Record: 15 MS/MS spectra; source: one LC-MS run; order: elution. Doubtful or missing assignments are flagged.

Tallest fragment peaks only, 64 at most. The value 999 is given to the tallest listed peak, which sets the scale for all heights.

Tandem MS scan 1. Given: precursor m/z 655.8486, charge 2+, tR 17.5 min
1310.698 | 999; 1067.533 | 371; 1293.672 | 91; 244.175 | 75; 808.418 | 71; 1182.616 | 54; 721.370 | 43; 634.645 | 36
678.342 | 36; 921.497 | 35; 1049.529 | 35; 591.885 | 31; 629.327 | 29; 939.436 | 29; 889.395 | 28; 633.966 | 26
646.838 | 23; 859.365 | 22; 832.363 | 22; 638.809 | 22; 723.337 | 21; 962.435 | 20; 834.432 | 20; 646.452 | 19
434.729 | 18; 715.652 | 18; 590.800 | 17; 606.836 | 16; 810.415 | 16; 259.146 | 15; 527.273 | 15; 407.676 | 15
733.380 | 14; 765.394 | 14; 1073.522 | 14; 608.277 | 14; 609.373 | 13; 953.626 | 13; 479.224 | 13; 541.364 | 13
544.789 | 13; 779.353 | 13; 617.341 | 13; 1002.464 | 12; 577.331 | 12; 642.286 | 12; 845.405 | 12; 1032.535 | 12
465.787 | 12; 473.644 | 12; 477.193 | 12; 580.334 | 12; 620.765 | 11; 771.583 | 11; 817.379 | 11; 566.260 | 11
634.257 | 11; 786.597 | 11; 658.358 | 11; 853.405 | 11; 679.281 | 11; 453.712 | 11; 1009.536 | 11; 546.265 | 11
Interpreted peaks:
ion	m/z
y7	808.418
y8	921.497
y11	1182.616
b10	1067.533
y5-NH3	617.341
b10-H2O	1049.529
prec-H2O(2+)	646.838
prec	1310.698
Likeliest peptide: KSSSISSFKDPK - probable, 90%
Bond coverage: 4 of 11 | Source protein: Plastin-2 (LCP1, P13796) | Species: Homo sapiens | Stretches of unproven order: S6-D10, P11-K12

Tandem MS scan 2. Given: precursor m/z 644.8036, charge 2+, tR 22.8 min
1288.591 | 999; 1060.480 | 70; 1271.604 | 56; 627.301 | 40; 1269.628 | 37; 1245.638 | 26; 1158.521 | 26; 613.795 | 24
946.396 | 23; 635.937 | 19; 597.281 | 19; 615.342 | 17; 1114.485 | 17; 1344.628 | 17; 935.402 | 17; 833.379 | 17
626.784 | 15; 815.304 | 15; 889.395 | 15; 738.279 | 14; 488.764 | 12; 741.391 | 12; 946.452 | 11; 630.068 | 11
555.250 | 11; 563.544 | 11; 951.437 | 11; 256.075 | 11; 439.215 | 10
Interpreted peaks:
ion	m/z
y7	946.452
y8	1060.480
b9	1114.485
Likeliest peptide: LDNNWGREER - probable, 90%
Bond coverage: 3 of 9 | Source protein: Galectin-3 (LGALS3, P17931) | Species: Homo sapiens | Stretches of unproven order: L1-D2, N4-E9

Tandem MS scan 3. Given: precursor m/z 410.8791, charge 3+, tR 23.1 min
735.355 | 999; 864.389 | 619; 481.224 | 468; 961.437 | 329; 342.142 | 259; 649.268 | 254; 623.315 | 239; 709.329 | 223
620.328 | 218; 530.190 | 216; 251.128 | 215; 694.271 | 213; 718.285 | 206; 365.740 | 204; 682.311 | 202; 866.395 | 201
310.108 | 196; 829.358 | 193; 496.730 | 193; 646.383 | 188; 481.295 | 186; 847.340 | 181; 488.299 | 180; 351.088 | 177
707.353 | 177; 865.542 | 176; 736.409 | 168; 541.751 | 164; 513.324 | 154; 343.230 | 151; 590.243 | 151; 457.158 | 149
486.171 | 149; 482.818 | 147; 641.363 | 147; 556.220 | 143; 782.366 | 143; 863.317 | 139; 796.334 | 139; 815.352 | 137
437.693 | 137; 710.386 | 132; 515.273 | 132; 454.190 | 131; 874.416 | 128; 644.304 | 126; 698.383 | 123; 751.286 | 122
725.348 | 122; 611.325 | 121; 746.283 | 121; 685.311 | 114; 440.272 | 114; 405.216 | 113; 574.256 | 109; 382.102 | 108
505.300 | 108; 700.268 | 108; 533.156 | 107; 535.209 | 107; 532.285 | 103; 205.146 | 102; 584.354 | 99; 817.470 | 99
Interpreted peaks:
ion	m/z
y4	505.300
y5	620.328
y6	735.355
y7	864.389
y8	961.437
y8(2+)	481.224
int. PEDD	457.158
Likeliest peptide: GLVPEDDTKEK - secure, 99%
Bond coverage: 5 of 10 | Source protein: Splicing factor 3A subunit 1 (SF3A1, Q15459) | Species: Homo sapiens | Stretches of unproven order: G1-V3, T8-K11

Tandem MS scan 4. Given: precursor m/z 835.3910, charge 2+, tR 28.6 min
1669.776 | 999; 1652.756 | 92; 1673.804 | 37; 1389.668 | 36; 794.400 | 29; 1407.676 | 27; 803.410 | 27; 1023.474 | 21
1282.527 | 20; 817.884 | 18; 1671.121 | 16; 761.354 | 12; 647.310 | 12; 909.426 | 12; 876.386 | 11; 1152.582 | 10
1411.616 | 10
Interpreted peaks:
ion	m/z
y6	794.400
y7	909.426
y8	1023.474
y11	1407.676
b5	647.310
b6	761.354
b7	876.386
b10	1282.527
y11-H2O	1389.668
prec	1669.776
Likeliest peptide: FDQQKNDYDQLQK - probable, 90%
Bond coverage: 5 of 12 | Source protein: Desmoplakin (DSP, P15924) | Species: Homo sapiens | Stretches of unproven order: F1-D2, Q3-K5, Y8-Q10, L11-K13

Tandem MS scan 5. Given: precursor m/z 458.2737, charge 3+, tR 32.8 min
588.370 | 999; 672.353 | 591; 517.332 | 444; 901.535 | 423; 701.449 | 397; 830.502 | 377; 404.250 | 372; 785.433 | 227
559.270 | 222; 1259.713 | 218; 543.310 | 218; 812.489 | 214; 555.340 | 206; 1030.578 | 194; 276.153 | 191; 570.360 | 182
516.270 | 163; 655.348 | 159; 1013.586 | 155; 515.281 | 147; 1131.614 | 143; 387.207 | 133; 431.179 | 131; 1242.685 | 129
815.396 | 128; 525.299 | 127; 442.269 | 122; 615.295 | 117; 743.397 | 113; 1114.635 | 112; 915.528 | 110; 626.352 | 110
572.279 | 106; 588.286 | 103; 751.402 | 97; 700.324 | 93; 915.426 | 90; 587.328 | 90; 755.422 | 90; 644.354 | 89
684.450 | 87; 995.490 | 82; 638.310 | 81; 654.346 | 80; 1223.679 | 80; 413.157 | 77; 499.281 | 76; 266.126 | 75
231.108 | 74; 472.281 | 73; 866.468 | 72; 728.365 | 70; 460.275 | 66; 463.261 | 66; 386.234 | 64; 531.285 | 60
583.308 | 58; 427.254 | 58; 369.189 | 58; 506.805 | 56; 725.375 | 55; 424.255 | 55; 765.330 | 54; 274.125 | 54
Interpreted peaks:
ion	m/z
y2	276.153
y3	404.250
y4	517.332
y5	588.370
y6	701.449
y7	830.502
y8	901.535
y9	1030.578
y10	1131.614
y11	1259.713
b4	472.281
b5	543.310
b6	672.353
b7	785.433
y3-H2O	386.234
y5-H2O	570.360
y7-H2O	812.489
y8-H2O(2+)	442.269
y11-NH3	1242.685
b5-H2O	525.299
b6-H2O	654.346
a6	644.354
int. EIAL	427.254
Likeliest peptide: LKTEAEIALKEK - secure, 99%
Bond coverage: 10 of 11 | Source protein: Plectin (PLEC, Q15149) | Species: Homo sapiens | Stretches of unproven order: E11-K12

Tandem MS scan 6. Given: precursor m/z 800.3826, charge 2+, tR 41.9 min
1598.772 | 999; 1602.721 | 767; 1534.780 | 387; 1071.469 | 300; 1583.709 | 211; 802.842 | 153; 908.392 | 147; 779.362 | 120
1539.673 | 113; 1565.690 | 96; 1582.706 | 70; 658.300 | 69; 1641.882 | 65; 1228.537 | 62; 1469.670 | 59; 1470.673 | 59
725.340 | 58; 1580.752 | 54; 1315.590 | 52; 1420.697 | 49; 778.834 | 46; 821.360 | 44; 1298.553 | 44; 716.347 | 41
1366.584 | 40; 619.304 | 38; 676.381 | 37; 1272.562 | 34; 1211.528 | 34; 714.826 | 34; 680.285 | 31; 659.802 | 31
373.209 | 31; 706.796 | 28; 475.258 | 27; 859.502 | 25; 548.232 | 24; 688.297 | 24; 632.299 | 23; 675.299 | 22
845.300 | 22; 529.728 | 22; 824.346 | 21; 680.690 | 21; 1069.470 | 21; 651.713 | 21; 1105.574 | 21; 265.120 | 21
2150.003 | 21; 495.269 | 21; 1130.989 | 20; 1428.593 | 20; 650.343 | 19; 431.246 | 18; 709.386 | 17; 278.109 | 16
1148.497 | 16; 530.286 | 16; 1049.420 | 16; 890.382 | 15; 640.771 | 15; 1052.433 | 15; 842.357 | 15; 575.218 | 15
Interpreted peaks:
ion	m/z
y5	619.304
y7	821.360
y8	908.392
y9	1071.469
b4	373.209
y8-H2O	890.382
Likeliest peptide: ATISRYSSDDTLDR - probable, 90%
Bond coverage: 5 of 13 | Source protein: Sciellin (SCEL, O95171) | Species: Homo sapiens | Stretches of unproven order: A1-S4, S8-D9, D10-R14

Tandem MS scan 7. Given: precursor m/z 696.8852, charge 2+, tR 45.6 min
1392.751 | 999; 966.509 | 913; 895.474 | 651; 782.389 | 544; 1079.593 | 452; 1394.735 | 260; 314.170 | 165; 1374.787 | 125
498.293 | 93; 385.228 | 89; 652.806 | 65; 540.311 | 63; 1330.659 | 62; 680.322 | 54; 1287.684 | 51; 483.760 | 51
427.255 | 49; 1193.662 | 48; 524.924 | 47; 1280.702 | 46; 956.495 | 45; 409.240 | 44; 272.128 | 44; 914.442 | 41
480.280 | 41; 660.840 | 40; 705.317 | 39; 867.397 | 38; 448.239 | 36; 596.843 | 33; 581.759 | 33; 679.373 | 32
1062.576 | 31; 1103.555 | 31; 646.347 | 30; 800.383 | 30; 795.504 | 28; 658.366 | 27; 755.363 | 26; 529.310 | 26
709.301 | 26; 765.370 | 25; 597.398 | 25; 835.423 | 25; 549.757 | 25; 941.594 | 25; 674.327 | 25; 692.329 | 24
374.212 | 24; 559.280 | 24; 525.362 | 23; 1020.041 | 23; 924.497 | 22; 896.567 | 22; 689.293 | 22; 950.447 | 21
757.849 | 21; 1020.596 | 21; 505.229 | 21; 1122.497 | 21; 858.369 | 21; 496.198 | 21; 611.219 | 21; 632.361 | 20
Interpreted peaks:
ion	m/z
y7	895.474
y7(2+)	448.239
y8	966.509
y8(2+)	483.760
y9	1079.593
y9(2+)	540.311
b3	314.170
b4	427.255
b5	498.293
y9-NH3	1062.576
b4-H2O	409.240
b5-H2O	480.280
prec	1392.751
Likeliest peptide: ALELAHRELQGR - probable, 85%; else none of these - outside chance, 15%
Bond coverage: 3 of 11 | Source protein: Coiled-coil domain-containing protein 88B (CCDC88B, A6NC98) | Species: Homo sapiens | Stretches of unproven order: A1-E3, H6-R12

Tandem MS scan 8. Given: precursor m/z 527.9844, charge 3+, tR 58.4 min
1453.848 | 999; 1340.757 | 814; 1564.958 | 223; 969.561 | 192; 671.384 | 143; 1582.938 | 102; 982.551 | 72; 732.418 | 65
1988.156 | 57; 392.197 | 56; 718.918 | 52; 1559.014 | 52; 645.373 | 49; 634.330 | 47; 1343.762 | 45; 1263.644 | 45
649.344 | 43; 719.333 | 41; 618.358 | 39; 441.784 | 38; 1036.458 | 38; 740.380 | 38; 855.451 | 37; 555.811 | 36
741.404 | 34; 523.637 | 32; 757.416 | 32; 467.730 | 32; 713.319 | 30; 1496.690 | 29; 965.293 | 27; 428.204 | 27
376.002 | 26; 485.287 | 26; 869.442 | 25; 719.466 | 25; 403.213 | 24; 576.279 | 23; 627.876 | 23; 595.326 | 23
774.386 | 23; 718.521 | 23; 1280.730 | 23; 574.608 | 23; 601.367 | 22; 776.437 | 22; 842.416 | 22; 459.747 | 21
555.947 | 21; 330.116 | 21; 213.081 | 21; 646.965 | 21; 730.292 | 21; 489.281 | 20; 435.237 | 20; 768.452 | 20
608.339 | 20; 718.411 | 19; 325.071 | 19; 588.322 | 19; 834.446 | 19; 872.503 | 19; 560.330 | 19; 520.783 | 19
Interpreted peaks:
ion	m/z
y5	601.367
y8	872.503
y9	969.561
y9(2+)	485.287
y12	1340.757
y13	1453.848
b10(2+)	555.811
y11-H2O(2+)	618.358
y13-H2O(2+)	718.411
y13-NH3(2+)	718.918
Likeliest peptide: KLSQRPTVAELLAR - probable, 90%
Bond coverage: 6 of 13 | Source protein: Phosphatase and actin regulator 4 (PHACTR4, Q8IZ21) | Species: Homo sapiens | Stretches of unproven order: S3-R5, T7-A9, L11-R14

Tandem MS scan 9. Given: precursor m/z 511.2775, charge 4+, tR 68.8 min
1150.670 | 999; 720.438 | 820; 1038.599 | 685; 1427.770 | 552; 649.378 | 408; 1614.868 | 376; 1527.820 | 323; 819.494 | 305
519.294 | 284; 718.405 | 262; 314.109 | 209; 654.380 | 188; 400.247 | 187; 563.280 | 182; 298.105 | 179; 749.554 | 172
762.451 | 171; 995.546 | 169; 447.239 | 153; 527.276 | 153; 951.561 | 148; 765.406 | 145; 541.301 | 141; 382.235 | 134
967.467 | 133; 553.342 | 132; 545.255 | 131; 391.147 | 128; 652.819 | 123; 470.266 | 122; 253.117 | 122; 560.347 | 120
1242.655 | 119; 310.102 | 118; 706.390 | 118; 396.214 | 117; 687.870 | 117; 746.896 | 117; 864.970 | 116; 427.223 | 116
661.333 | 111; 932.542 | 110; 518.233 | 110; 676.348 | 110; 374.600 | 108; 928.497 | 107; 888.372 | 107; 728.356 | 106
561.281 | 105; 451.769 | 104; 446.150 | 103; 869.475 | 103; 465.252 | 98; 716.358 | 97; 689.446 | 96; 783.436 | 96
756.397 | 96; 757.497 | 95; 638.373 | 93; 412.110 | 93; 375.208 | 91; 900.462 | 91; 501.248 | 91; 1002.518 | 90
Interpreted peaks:
ion	m/z
y6	762.451
y9(2+)	519.294
y10	1150.670
y11(2+)	649.378
y13	1527.820
y14	1614.868
y8-H2O	932.542
b7-NH3	728.356
Likeliest peptide: SLNLSTEFISSTKRPYAK - probable, 90%
Bond coverage: 6 of 17 | Source protein: Serpin B5 (SERPINB5, P36952) | Species: Homo sapiens | Stretches of unproven order: S1-L4, T6-E7, S10-T12, K13-K18

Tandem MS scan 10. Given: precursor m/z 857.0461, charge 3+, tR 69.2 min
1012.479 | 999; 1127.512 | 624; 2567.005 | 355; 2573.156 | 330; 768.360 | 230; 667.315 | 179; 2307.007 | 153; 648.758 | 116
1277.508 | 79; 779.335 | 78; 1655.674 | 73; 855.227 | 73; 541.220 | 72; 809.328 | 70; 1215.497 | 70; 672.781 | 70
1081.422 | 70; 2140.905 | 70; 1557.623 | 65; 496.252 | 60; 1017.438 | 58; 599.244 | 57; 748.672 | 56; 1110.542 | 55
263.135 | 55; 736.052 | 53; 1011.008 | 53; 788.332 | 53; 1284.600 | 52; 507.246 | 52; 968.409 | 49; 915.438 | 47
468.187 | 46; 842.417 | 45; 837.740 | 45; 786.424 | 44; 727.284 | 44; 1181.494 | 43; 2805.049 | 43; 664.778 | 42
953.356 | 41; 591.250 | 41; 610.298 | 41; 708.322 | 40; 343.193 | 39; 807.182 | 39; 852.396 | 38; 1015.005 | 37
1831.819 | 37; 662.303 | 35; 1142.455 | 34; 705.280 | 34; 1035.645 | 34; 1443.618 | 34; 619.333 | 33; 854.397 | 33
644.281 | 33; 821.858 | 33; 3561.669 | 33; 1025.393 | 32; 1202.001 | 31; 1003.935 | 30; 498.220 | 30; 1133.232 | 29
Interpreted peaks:
ion	m/z
y4	496.252
y5	610.298
y6	667.315
y7	768.360
y8	915.438
y9	1012.479
y10	1127.512
y16(2+)	852.396
y23	2307.007
b2	263.135
b7	662.303
b12	1215.497
Likeliest peptide: YVPGSASM(+15.99)GTTM(+15.99)AGVDPFTGNSAYR - probable, 90%
Bond coverage: 11 of 24 | Source protein: Phospholipase A-2-activating protein (PLAA, Q9Y263) | Species: Homo sapiens | Stretches of unproven order: Y1-V2, P3-S7, M8-G9, T10-M12, A13-V15, S22-R25

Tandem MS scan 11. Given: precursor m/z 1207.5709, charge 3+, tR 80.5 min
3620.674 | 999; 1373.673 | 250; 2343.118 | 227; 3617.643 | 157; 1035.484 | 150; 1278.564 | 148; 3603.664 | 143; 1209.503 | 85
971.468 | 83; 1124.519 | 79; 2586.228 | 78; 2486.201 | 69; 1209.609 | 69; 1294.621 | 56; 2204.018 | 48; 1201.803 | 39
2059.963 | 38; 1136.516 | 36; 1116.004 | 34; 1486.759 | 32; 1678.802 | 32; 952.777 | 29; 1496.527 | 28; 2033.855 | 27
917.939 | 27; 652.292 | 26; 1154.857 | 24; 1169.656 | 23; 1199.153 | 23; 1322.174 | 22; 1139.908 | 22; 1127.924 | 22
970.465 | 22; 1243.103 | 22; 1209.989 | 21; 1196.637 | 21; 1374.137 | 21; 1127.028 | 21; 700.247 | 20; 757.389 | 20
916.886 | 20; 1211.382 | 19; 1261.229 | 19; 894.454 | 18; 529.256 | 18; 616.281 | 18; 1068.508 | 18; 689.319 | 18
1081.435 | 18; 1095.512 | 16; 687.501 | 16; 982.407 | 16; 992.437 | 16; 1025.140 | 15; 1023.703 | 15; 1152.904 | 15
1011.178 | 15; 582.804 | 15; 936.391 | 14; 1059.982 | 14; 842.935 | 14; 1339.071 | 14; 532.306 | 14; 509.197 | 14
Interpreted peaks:
ion	m/z
y10	1035.484
y13	1373.673
y14	1486.759
y22	2343.118
y24(2+)	1243.103
b12	1278.564
b19	2033.855
b21(2+)	1124.519
b24	2586.228
b21-NH3(2+)	1116.004
prec	3620.674
Likeliest peptide: HQQEQEAEGVAAPADPEM(+15.99)VTLPLQPSSTM(+15.99)GQVGR - uncertain, 60%; else none of these - uncertain, 40%

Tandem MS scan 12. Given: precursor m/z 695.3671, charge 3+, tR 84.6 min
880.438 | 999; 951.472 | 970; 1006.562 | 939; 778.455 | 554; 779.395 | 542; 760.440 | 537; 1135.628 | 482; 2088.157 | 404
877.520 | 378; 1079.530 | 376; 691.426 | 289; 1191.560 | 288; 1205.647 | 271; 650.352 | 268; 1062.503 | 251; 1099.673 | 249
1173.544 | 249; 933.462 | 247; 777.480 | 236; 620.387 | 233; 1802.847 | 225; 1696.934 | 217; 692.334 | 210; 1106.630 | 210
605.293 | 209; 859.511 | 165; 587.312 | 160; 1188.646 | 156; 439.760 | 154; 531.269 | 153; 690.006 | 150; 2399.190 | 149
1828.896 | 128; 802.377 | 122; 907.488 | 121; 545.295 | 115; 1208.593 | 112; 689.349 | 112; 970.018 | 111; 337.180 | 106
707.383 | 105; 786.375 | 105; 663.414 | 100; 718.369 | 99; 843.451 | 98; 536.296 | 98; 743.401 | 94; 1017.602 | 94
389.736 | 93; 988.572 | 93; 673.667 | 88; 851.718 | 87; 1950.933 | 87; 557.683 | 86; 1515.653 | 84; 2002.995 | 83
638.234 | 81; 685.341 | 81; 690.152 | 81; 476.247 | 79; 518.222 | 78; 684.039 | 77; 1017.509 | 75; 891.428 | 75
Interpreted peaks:
ion	m/z
y5	650.352
b6	620.387
b7	691.426
b8	778.455
b8(2+)	389.736
b9	877.520
b10	1006.562
b12	1205.647
y8-NH3	933.462
y9-NH3(2+)	531.269
y18-NH3(2+)	970.018
b8-H2O	760.440
b9-H2O	859.511
b10-H2O	988.572
b12-NH3	1188.646
Likeliest peptide: KAHVLAASVEQATQNFLEK - probable, 90%
Bond coverage: 7 of 18 | Source protein: Catenin alpha-2 (CTNNA2, P26232) | Species: Homo sapiens | Stretches of unproven order: K1-A6, Q11-A12, T13-Q14, N15-K19

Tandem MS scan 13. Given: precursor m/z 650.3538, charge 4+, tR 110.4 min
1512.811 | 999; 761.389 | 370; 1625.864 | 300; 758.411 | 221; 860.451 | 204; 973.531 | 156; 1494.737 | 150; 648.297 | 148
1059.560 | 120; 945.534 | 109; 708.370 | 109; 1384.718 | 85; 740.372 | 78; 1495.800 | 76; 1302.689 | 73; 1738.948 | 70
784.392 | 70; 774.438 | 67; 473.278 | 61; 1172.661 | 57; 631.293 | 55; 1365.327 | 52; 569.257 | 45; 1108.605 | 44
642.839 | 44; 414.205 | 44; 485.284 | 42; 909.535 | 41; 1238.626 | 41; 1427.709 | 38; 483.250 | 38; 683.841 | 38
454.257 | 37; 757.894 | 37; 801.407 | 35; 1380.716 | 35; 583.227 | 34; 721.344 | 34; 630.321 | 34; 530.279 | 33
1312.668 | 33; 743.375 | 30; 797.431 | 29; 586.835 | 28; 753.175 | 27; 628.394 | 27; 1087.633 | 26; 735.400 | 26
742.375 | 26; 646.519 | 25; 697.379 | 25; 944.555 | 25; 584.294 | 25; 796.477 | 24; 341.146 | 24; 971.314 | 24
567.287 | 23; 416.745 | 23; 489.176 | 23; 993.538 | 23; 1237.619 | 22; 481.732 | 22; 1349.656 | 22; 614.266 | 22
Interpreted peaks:
ion	m/z
y6	774.438
y8	944.555
y9	1059.560
y9(2+)	530.279
y10	1172.661
y10(2+)	586.835
y12(2+)	708.370
y13	1512.811
y14	1625.864
y15	1738.948
b6	648.297
b7	761.389
b8	860.451
b9	973.531
y11-NH3(2+)	642.839
b5-H2O	483.250
b7-H2O	743.375
b9-CH4SO	909.535
a9	945.534
int. PNE	341.146
int. M(+15.99)IVL	473.278
int. PNEID	569.257
Likeliest peptide: GKDLSM(+15.99)IVLLPNEIDGLQKLEEK - probable, 90%
Bond coverage: 10 of 22 | Stretches of unproven order: G1-M6, N12-E13, G16-L17, Q18-K23

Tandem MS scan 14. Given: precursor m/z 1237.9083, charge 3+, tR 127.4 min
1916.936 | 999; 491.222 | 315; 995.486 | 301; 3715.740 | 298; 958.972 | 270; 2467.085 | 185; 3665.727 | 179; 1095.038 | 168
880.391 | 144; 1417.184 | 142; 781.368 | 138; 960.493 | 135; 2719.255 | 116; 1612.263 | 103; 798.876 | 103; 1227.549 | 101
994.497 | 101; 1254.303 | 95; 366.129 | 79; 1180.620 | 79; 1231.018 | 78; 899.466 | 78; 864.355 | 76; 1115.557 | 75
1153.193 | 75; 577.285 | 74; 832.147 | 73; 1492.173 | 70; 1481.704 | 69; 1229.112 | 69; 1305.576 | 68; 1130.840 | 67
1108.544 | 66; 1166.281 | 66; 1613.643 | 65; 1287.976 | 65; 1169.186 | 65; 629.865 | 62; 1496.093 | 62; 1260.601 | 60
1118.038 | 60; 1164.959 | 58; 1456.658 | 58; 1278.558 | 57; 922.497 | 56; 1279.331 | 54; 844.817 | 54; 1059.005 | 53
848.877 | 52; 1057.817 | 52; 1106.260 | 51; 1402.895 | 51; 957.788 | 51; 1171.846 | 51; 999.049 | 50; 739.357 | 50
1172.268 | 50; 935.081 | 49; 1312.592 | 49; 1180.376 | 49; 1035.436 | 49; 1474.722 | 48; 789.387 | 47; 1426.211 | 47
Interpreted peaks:
ion	m/z
y5	577.285
y7	781.368
y10	1108.544
y18	1916.936
y18(2+)	958.972
y19(2+)	994.497
y20(2+)	1059.005
b4	491.222
b11	1278.558
Likeliest peptide: NYNVPYEPDSVVM(+15.99)AEAPPGVETDLIDVGFTDDVK - probable, 90%
Bond coverage: 8 of 33 | Source protein: IST1 homolog (IST1, P53990) | Species: Homo sapiens | Stretches of unproven order: N1-V4, P5-V11, V12-A14, P17-L24, I25-V27, G28-F29, T30-K34

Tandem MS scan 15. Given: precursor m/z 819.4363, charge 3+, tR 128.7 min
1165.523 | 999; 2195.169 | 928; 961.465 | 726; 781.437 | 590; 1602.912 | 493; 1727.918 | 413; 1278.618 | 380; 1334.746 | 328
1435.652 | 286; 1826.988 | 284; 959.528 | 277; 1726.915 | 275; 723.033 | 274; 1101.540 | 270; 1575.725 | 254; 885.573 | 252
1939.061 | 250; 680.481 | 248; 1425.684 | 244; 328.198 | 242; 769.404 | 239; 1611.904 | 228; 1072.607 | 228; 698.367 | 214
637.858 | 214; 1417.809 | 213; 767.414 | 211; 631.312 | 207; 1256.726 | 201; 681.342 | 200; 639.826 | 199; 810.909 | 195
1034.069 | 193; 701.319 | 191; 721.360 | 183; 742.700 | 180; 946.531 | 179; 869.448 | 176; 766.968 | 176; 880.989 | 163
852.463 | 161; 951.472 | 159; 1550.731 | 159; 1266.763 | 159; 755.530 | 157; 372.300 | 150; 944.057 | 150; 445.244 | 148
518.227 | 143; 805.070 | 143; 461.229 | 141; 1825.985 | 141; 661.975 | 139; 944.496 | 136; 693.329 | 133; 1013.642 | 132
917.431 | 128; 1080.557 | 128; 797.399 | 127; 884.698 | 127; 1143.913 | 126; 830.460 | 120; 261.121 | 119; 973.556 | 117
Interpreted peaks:
ion	m/z
y7	830.460
y14	1611.904
y15	1726.915
y16	1825.985
y17	1939.061
y18(2+)	1034.069
b4	518.227
b5	631.312
y15 M+1	1727.918
y16 M+1	1826.988
Likeliest peptide: LM(+15.99)EQLVDILDAQLQELKPSEK - probable, 90%
Bond coverage: 6 of 20 | Source protein: Adhesion G protein-coupled receptor L2 (ADGRL2, O95490) | Species: Homo sapiens | Stretches of unproven order: L1-E3, I8-Q14, E15-K21

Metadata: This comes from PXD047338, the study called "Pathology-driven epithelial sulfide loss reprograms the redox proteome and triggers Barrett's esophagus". Organism: Homo sapiens. Biopsies lysed in HEN buffer with NBF-Cl; persulfidated proteins enriched (dimedone-based switch) or total proteome after methanol/chloroform precipitation; trypsin digestion, HLB desalting; nanoLC C18 gradient, timsTOF Pro 2 PASEF DDA; PEAKS Online. Experimental condition: material: esophageal biopsy. Protein cleavage by trypsin. Spectra from timsTOF Pro 2.